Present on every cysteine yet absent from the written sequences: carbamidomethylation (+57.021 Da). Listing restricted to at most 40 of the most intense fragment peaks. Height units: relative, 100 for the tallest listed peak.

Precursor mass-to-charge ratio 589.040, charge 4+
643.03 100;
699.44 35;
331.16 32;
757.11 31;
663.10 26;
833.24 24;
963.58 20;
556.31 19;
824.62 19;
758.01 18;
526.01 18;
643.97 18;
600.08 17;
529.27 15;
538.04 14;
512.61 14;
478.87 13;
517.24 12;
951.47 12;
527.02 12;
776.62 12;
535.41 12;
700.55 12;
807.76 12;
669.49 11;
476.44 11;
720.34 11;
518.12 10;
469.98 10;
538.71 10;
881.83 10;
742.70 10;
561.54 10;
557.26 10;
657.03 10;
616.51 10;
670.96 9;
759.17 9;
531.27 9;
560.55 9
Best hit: GFHTIPSTDISM(+15.99)FTLSRDPSK
Confidence: very high
PTMs: oxidation on M12; Calculated mass: 2352.1420 Da; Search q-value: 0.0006; From protein: Voltage-dependent calcium channel gamma-3 subunit (Cacng3, Q9JJV5); Observed mass: 2352.131 Da; Stretches of unproven order: G1-I5, P6-S7, S11-T14, S16-D18, P19-K21
Peak annotations: y3 331.16; y11++ 643.03; y12++ 699.44; y13++ 757.11; y14++ 807.76; b5 556.31; b9++ 478.87; b10++ 535.41; b14++ 776.62; b15++ 833.24

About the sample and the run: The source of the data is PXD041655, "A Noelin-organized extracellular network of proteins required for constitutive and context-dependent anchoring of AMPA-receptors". The study covers Mus musculus and Rattus norvegicus. Digestion was done with trypsin. Precursors were fragmented using CID. Fragment masses are of low resolution, good to about 0.5 m/z.